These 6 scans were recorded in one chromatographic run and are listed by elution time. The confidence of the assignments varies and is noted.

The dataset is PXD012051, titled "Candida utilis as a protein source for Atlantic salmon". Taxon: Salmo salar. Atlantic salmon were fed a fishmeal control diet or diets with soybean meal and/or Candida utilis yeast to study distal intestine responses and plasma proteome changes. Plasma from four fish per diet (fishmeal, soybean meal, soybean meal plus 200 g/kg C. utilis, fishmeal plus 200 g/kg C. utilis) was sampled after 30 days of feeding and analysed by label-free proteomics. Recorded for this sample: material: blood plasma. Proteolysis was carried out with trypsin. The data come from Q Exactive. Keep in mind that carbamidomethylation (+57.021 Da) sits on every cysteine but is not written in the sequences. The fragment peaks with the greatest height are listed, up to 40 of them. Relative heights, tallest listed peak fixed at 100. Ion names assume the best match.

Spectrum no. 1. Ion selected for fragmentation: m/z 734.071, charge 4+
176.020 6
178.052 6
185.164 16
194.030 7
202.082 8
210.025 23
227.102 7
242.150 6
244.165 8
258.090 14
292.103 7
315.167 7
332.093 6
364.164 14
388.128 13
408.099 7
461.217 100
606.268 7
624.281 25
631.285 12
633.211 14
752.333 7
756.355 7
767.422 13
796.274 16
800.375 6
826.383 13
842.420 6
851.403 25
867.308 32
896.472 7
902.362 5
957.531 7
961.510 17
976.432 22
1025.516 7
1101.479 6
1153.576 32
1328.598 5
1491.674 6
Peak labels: 242.15: internal-ALG, 258.09: internal-PC, 364.16: y_3+, 408.10: b_3+, 461.22: y_4+, 624.28: y_5+, 633.21: b_6+, 752.33: y_6+, 796.27: b_7+, 851.40: y_7+, 867.31: b_8+, 976.43: y_17++
Top candidate: CSCAPGYALGEDGRQCVAQVQYPCGK via the M+2 peak
Confidence: 0.85
Modified residues: only the fixed ones
Share of listed intensity explained: 51%
Residues the ladder does not order: C1-C3, A4-G6, G10-Q19, C24-K26

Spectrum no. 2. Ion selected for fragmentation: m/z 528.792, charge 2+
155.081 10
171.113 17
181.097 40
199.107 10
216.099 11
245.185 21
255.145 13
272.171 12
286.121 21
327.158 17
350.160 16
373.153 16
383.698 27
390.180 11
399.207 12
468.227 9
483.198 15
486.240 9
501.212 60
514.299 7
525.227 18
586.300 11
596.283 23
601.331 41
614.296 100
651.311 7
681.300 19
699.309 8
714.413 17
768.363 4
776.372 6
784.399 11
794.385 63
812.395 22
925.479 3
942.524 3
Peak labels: 245.19: y_2+, 286.12: internal-PGM, 373.15: internal-PGMS, 399.21: b_4+, 468.23: b_5-H2O+, 486.24: b_5+, 501.21: internal-PGMSQ, 586.30: a_6+, 596.28: b_6-H2O+, 614.30: b_6+, 784.40: a_8+, 794.39: b_8-H2O+, 812.40: b_8+, 925.48: b_9+
Top candidate: IPGMSQPTIL
Confidence: 0.98
Modified residues: none
Share of listed intensity explained: 54%
Specificity: one end was not made by the enzyme
Residues the ladder does not order: I1-M4, P7-T8

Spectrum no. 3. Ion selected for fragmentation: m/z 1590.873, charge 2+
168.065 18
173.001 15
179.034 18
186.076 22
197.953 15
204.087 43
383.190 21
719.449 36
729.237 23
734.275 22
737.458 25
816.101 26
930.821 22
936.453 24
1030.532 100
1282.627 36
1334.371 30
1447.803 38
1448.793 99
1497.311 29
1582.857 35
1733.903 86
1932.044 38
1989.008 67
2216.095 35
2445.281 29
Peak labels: 383.19: b_4+, 719.45: b_7-H2O+, 737.46: b_7+, 1030.53: y_8+, 1282.63: y_10+, 1447.80: y_25++, 1733.90: y_14+, 1989.01: y_17+
Top candidate: IGDPIKINLNLGPTPIQIHDLTYMFLSR via the M+1 peak
Confidence: 0.90
Modified residues: none
Share of listed intensity explained: 43%
Residues the ladder does not order: I1-D3, I5-I7, N8-L11, G12-T14, P15-I18, H19-D20, L21-R28

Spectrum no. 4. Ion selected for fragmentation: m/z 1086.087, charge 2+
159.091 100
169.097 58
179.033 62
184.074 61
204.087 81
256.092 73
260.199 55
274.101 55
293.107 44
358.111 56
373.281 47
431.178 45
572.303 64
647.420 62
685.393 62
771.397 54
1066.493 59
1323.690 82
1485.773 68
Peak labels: 256.09: b_3-H2O+, 260.20: y_2+, 274.10: b_3+, 373.28: y_3+, 572.30: b_6+, 685.39: b_7+
Top candidate: GSELKGIAQYAAMYAEILLK via the M+2 peak
Confidence: 0.80
Lower-ranked matches: GSELKGIAQ[Deamidated]YAAMYAEILLK via the M+1 peak (0.10)

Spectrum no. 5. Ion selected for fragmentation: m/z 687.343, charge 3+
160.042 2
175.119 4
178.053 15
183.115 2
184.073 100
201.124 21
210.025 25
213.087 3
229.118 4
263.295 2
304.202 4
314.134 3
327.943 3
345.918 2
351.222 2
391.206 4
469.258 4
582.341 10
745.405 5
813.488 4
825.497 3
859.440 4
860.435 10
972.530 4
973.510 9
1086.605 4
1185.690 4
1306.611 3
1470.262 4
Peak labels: 175.12: y_1+, 201.12: a_2+, 229.12: b_2+, 314.13: internal-PDT, 469.26: y_3+, 582.34: y_4+, 745.41: y_5+, 860.44: y_6+, 973.51: y_7+, 1086.61: y_8+
Top candidate: DLDPDTAM[Oxidation]VLIN[Deamidated]YIFFR
Confidence: 0.90
Modified residues: oxidation on M8 and deamidation on N12
Share of listed intensity explained: 28%
Residues the ladder does not order: D1-L2, D3-V9

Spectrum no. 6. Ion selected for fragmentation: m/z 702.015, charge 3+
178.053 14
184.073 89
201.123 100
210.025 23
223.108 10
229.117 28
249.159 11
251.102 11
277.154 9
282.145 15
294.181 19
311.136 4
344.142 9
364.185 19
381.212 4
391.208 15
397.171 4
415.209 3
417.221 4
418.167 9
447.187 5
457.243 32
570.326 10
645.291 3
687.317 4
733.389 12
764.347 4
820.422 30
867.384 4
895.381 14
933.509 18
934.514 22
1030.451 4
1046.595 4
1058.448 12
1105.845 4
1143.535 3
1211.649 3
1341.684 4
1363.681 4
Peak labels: 201.12: a_2+, 223.11: internal-SY-CO, 229.12: b_2+, 251.10: internal-SY, 277.15: y_2-NH3+, 294.18: y_2+, 311.14: internal-YF, 364.19: internal-LSY, 457.24: y_3+, 570.33: y_4+, 733.39: y_5+, 764.35: b_7+, 820.42: y_6+, 867.38: a_8+, 895.38: b_8+, 933.51: y_7+, 1030.45: a_9+, 1046.60: y_8+, 1058.45: b_9+
Top candidate: DLDPTTVMYLLSYIYFK + a sodium ion in place of a proton (+21.982 Da) (site open)
Confidence: 0.90